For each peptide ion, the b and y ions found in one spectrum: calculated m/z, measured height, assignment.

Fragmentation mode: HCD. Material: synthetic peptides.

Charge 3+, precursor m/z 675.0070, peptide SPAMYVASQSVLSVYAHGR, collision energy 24
175.119 ... 11.1 [y1]
185.092 ... 22.2 [b2]
256.129 ... 48.1 [b3]
302.154 ... 7.4 [y5^2+]
369.199 ... 7.4 [y3]
387.170 ... 25.9 [b4]
440.236 ... 14.8 [y4]
451.746 ... 11.1 [y8^2+]
550.233 ... 18.5 [b5]
603.300 ... 29.6 [y5]
649.301 ... 7.4 [b6]
652.341 ... 25.9 [y12^2+]
687.860 ... 55.6 [y13^2+]
702.368 ... 11.1 [y6]
720.339 ... 7.4 [b7]
737.394 ... 66.7 [y14^2+]
789.400 ... 44.4 [y7]
818.926 ... 100.0 [y15^2+]
884.446 ... 51.9 [y16^2+]
902.484 ... 25.9 [y8]
919.965 ... 59.3 [y17^2+]
1088.585 ... 11.1 [y10]

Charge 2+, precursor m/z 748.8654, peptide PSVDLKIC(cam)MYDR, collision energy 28
175.119 ... 56.0 [y1]
185.092 ... 27.0 [b2]
284.160 ... 23.0 [b3]
399.187 ... 85.0 [b4]
512.271 ... 43.0 [b5]
549.775 ... 25.0 [y8^2+]
584.250 ... 19.0 [y4]
607.289 ... 26.0 [y9^2+]
640.366 ... 37.0 [b6]
656.823 ... 69.0 [y10^2+]
700.339 ... 66.0 [y11^2+]
744.280 ... 53.0 [y5]
857.364 ... 100.0 [y6]
985.459 ... 75.0 [y7]
1098.543 ... 67.0 [y8]
1213.570 ... 71.0 [y9]
1399.671 ... 19.0 [y11]

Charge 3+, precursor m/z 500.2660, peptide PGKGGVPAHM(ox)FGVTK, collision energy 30
147.113 ... 82.3 [y1]
155.081 ... 16.7 [b2]
248.160 ... 75.0 [y2]
283.176 ... 6.2 [b3]
340.198 ... 79.1 [b4]
401.222 ... 43.7 [b9^2+]
404.250 ... 15.6 [y4]
418.210 ... 42.7 [y7^2+]
474.740 ... 30.2 [b10^2+]
496.288 ... 60.4 [b6]
502.255 ... 80.2 [y9^2+]
548.274 ... 27.1 [b11^2+]
551.319 ... 44.8 [y5]
576.785 ... 43.7 [b12^2+]
626.319 ... 30.2 [b13^2+]
664.378 ... 79.1 [b8]
676.843 ... 16.7 [b14^2+]
698.354 ... 60.4 [y6]
835.413 ... 28.1 [y7]
906.450 ... 11.5 [y8]
1003.503 ... 100.0 [y9]

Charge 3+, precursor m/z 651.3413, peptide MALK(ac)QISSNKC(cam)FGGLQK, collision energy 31
147.113 ... 43.0 [y1]
203.085 ... 73.0 [b2]
275.171 ... 11.0 [y2]
316.169 ... 12.0 [b3]
445.277 ... 5.0 [y4]
469.250 ... 3.0 [y8^2+]
486.274 ... 13.0 [b4]
502.298 ... 24.0 [y5]
569.787 ... 10.0 [y10^2+]
613.303 ... 43.0 [y11^2+]
614.333 ... 10.0 [b5]
649.367 ... 21.0 [y6]
669.845 ... 45.0 [y12^2+]
725.863 ... 22.0 [b12^2+]
733.875 ... 68.0 [y13^2+]
809.397 ... 37.0 [y7]
818.927 ... 99.0 [y14^2+]
875.469 ... 100.0 [y15^2+]
910.988 ... 60.0 [y16^2+]
937.492 ... 4.0 [y8]
1015.524 ... 4.0 [b9]
1051.535 ... 5.0 [y9]
1138.567 ... 19.0 [y10]
1225.599 ... 41.0 [y11]
1338.683 ... 19.0 [y12]
1466.742 ... 7.0 [y13]

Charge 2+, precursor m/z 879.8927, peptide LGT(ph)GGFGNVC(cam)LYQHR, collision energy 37
171.113 ... 4.0 [b2]
175.119 ... 43.0 [y1]
312.178 ... 33.0 [y2]
440.236 ... 33.0 [y3]
573.777 ... 5.0 [y9^2+]
603.300 ... 42.0 [y4]
647.311 ... 4.0 [y10^2+]
704.333 ... 5.0 [y12^2+]
716.384 ... 29.0 [y5]
876.414 ... 100.0 [y6]
975.483 ... 41.0 [y7]
1089.526 ... 25.0 [y8]
1146.547 ... 68.0 [y9]
1293.616 ... 20.0 [y10]
1350.637 ... 17.0 [y11]
1407.659 ... 12.0 [y12]

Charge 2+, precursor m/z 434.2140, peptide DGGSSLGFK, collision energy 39
147.113 ... 79.0 [y1]
173.056 ... 78.0 [b2]
230.077 ... 12.0 [b3]
294.181 ... 51.0 [y2]
351.203 ... 100.0 [y3]
464.287 ... 38.0 [y4]
551.319 ... 38.0 [y5]
638.351 ... 23.0 [y6]
695.372 ... 20.0 [y7]
752.394 ... 32.0 [y8]

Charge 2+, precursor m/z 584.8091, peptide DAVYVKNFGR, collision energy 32
175.119 ... 7.0 [y1]
187.071 ... 43.0 [b2]
232.140 ... 3.0 [y2]
286.140 ... 57.0 [b3]
311.177 ... 8.0 [y5^2+]
360.711 ... 7.0 [y6^2+]
379.209 ... 7.0 [y3]
442.243 ... 41.0 [y7^2+]
449.203 ... 14.0 [b4]
491.777 ... 27.0 [y8^2+]
493.252 ... 33.0 [y4]
527.296 ... 9.0 [y9^2+]
548.271 ... 1.0 [b5]
621.347 ... 80.0 [y5]
720.415 ... 75.0 [y6]
790.409 ... 1.0 [b7]
883.478 ... 100.0 [y7]
982.547 ... 13.0 [y8]